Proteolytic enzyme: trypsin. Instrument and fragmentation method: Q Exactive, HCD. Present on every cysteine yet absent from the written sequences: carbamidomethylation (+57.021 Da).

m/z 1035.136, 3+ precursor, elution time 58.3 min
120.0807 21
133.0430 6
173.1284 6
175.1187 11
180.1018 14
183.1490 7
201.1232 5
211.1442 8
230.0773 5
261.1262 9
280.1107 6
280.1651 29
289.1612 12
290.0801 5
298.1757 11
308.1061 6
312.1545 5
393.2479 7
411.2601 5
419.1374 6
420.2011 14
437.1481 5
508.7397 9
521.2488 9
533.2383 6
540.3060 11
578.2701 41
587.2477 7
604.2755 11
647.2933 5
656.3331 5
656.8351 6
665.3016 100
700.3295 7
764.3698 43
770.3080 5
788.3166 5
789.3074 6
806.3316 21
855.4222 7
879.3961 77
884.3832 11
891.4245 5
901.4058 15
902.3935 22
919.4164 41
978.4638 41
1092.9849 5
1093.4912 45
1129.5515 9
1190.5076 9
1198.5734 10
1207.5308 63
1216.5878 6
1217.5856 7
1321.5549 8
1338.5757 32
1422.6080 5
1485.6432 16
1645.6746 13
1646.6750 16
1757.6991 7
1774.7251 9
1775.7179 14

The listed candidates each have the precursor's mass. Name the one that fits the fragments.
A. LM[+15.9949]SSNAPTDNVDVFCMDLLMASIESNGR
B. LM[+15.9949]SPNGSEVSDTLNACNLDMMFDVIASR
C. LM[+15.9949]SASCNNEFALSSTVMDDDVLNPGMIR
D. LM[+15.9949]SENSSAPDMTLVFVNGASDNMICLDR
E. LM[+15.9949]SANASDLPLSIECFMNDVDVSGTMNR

LM[+15.9949]SANASDLPLSIECFMNDVDVSGTMNR, listed as E.

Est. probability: 99%
Annotated peaks:
* 175.1187 = y1 +R
* 289.1612 = y2 +N
* 420.2011 = y3 +M
* 521.2488 = y4 +T
* 578.2701 = y5 +G
* 665.3016 = y6 +S
* 764.3698 = y7 +V
* 879.3961 = y8 +D
* 978.4638 = y9 +V
* 1093.4912 = y10 +D
* 1207.5308 = y11 +N
* 1338.5757 = y12 +M
* 1485.6432 = y13 +F
* 1645.6746 = y14 +C
* 1774.7251 = y15 +E
* 1092.9849 = y19++
* 261.1262 = b2 +LM[+15.9949]
* 533.2383 = b5 +SAN
* 604.2755 = b6 +A
* 806.3316 = b8 +SD
* 919.4164 = b9 +L
* 1129.5515 = b11 +PL
* 1216.5878 = b12 +S
* 647.2933 = y6-H2O
* 1190.5076 = y11-NH3
* 1321.5549 = y12-NH3
* 1757.6991 = y15-NH3
* 587.2477 = b6-NH3
* 788.3166 = b8-H2O
* 789.3074 = b8-NH3
* 855.4222 = b9-CH4SO
* 901.4058 = b9-H2O
* 902.3935 = b9-NH3
* 1198.5734 = b12-H2O
* 891.4245 = a9
* 173.1284 = internal-LS-CO
* 183.1490 = internal-LP-CO
* 201.1232 = internal-LS
* 211.1442 = internal-LP
* 230.0773 = internal-ND
* 280.1107 = internal-CF-CO
* 280.1651 = internal-PLS-H2O
* 290.0801 = internal-EC
* 298.1757 = internal-PLS
* 308.1061 = internal-CF
* 411.2601 = internal-LPLS
* 419.1374 = internal-ECF-H2O
* 437.1481 = internal-ECF
* 700.3295 = internal-PLSIEC
* 120.0807 = imm(F)
* 133.0430 = imm(C(cam))
* 1217.5856 = b12 isotope
* 1646.6750 = y14 isotope
* 1775.7179 = y15 isotope